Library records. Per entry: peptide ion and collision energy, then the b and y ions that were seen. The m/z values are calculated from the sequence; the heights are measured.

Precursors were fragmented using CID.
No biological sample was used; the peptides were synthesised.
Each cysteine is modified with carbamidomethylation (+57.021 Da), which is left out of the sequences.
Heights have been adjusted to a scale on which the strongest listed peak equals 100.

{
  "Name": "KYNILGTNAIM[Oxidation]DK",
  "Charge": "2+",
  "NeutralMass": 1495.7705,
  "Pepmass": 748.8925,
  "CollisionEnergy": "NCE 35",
  "ions": [[262.14, 3, "y2"], [292.17, 2, "b2"], [345.20, 5, "b6++"], [406.21, 25, "b3"], [409.18, 15, "y3"], [488.27, 3, "b9++"], [489.75, 1, "y9++"], [519.29, 84, "b4"], [522.26, 10, "y4"], [544.81, 2, "b10++"], [546.29, 2, "y10++"], [593.30, 7, "y5"], [603.31, 5, "y11++"], [618.33, 3, "b11++"], [632.38, 63, "b5"], [675.84, 3, "b12++"], [684.85, 4, "y12++"], [689.40, 14, "b6"], [707.34, 21, "y6"], [790.45, 9, "b7"], [808.39, 13, "y7"], [865.41, 86, "y8"], [904.49, 4, "b8"], [975.53, 7, "b9"], [978.49, 100, "y9"], [1088.61, 14, "b10"], [1091.58, 60, "y10"], [1235.65, 5, "b11"], [1350.67, 5, "b12"], [1368.68, 1, "y12"]]
}

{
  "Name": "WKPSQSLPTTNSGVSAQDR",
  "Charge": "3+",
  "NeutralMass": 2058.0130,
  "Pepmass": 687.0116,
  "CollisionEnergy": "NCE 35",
  "ions": [[290.15, 2, "y2"], [314.17, 2, "b5++"], [315.18, 14, "b2"], [357.68, 2, "b6++"], [366.69, 1, "y7++"], [410.20, 3, "y8++"], [412.23, 2, "b3"], [414.22, 5, "b7++"], [418.20, 8, "y3"], [467.22, 4, "y9++"], [489.24, 20, "y4"], [499.27, 2, "b4"], [513.27, 17, "b9++"], [517.75, 4, "y10++"], [563.80, 4, "b10++"], [568.27, 1, "y11++"], [576.27, 100, "y5"], [616.80, 61, "y12++"], [620.82, 12, "b11++"], [627.32, 5, "b5"], [664.34, 21, "b12++"], [673.34, 5, "y13++"], [675.34, 62, "y6"], [714.36, 4, "b6"], [716.85, 4, "y14++"], [732.36, 55, "y7"], [742.38, 16, "b14++"], [780.88, 2, "y15++"], [785.90, 5, "b15++"], [819.40, 30, "y8"], [821.42, 6, "b16++"], [824.40, 2, "y16++"], [827.44, 57, "b7"], [872.93, 87, "y17++"], [885.44, 4, "b17++"], [924.49, 1, "b8"], [933.44, 18, "y9"], [936.97, 3, "y18++"], [942.96, 4, "b18++"], [1025.54, 7, "b9"], [1034.49, 8, "y10"], [1126.59, 5, "b10"], [1135.53, 3, "y11"], [1232.59, 14, "y12"], [1240.63, 2, "b11"]]
}

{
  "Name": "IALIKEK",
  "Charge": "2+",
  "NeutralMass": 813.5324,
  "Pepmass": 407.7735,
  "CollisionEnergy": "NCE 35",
  "ions": [[147.11, 3, "y1"], [185.13, 33, "b2"], [276.16, 5, "y2"], [298.21, 12, "b3"], [315.71, 27, "y5++"], [351.23, 19, "y6++"], [517.33, 31, "y4"], [539.39, 2, "b5"], [630.42, 100, "y5"], [668.43, 8, "b6"], [701.46, 28, "y6"]]
}

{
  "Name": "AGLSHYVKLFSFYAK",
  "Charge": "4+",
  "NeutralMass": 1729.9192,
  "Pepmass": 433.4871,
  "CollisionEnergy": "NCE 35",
  "ions": [[381.21, 2, "y3"], [468.26, 3, "y11+++"], [497.27, 15, "y12+++"], [528.28, 1, "y4"], [528.95, 3, "b14+++"], [534.96, 54, "y13+++"], [551.82, 2, "y9++"], [553.97, 100, "y14+++"], [602.33, 1, "b11++"], [615.31, 1, "y5"], [633.35, 3, "y10++"], [675.86, 2, "b12++"], [701.88, 1, "y11++"], [745.40, 2, "y12++"]]
}

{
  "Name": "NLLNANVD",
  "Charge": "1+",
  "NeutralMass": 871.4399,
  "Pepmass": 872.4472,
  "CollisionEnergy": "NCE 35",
  "ions": [[341.22, 4, "b3"], [455.26, 5, "b4"], [526.30, 17, "b5"], [532.24, 10, "y5"], [640.34, 14, "b6"], [645.32, 10, "y6"], [739.41, 100, "b7"], [758.40, 2, "y7"]]
}

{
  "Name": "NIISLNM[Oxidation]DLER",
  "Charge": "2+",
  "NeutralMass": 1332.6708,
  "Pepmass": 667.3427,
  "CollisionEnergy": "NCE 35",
  "ions": [[228.13, 13, "b2"], [304.16, 4, "y2"], [341.22, 26, "b3"], [417.25, 3, "y3"], [428.25, 6, "b4"], [497.24, 1, "y8++"], [532.27, 7, "y4"], [541.33, 4, "b5"], [553.78, 83, "y9++"], [610.32, 3, "y10++"], [655.38, 3, "b6"], [679.31, 7, "y5"], [793.35, 36, "y6"], [802.41, 4, "b7"], [906.43, 15, "y7"], [917.44, 2, "b8"], [993.47, 100, "y8"], [1030.52, 4, "b9"], [1106.55, 54, "y9"], [1159.57, 6, "b10"]]
}

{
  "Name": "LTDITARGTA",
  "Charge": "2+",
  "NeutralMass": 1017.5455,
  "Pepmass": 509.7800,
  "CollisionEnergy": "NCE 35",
  "ions": [[191.10, 1, "y2"], [215.14, 22, "b2"], [248.12, 6, "y3"], [330.17, 24, "b3"], [345.20, 5, "y7++"], [386.22, 15, "b7++"], [402.71, 2, "y8++"], [404.23, 15, "y4"], [414.73, 5, "b8++"], [443.25, 57, "b4"], [453.24, 8, "y9++"], [465.26, 56, "b9++"], [475.26, 38, "y5"], [544.30, 11, "b5"], [576.31, 100, "y6"], [615.33, 6, "b6"], [689.39, 20, "y7"], [771.44, 41, "b7"], [804.42, 85, "y8"], [828.46, 5, "b8"], [905.47, 9, "y9"], [929.51, 2, "b9"]]
}

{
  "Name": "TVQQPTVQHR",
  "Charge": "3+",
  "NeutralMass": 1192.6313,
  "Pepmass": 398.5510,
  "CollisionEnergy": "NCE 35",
  "ions": [[201.12, 16, "b2"], [329.18, 2, "b3"], [369.21, 4, "y6++"], [433.24, 3, "y7++"], [440.24, 2, "y3"], [497.26, 100, "y8++"], [539.30, 1, "y4"], [546.80, 4, "y9++"], [737.41, 3, "y6"]]
}